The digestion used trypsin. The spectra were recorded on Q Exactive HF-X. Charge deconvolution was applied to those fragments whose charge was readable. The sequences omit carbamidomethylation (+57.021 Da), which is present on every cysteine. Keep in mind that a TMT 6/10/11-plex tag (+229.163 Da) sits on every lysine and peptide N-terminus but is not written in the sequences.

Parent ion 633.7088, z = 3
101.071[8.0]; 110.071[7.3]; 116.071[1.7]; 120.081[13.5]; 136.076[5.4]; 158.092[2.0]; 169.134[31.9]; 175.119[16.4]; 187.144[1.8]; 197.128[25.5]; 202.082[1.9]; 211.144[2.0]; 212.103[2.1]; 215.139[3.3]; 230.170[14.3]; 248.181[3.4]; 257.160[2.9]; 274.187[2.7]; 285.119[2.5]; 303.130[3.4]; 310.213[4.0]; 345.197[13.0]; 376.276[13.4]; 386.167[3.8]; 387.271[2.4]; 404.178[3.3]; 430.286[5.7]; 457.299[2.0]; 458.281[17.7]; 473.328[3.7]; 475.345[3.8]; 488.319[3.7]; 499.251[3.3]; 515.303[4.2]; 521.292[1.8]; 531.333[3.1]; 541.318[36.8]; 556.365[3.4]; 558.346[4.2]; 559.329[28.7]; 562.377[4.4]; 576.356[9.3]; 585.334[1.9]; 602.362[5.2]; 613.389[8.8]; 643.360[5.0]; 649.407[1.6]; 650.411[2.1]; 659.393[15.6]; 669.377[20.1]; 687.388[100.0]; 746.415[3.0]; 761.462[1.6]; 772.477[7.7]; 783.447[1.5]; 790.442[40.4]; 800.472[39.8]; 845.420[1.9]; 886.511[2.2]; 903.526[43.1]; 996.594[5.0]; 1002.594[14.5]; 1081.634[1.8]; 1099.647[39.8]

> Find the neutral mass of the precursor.
By the relation M = (m/z − 1.00728) × 3, M is 1898.105 Da.

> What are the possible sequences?
DLTQLPVITSNTIVR (high)

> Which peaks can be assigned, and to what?
101.07 Imm-Q, 158.09 y1-17, 169.13 internal PV-28, 175.12 y1, 187.14 internal LT-28, 197.13 internal PV, 202.08 internal SN, 211.14 internal LP, 215.14 internal LT, 230.17 tag ion, 257.16 y2-17, 274.19 y2, 285.12 internal TSN-18, 303.13 internal TSN, 310.21 internal LPV, 345.20 b1, 387.27 y3, 404.18 internal TSNT, 430.29 a2, 458.28 b2, 488.32 y4, 531.33 a3, 541.32 b3-18, 559.33 b3, 585.33 y5-17, 602.36 y5, 659.39 a4, 669.38 b4-18, 687.39 b4, 772.48 a5, 783.45 b5-17, 790.44 y7, 800.47 b5, 903.53 y8, 996.59 b7, 1002.59 y9, 1081.63 y10-18, 1099.65 y10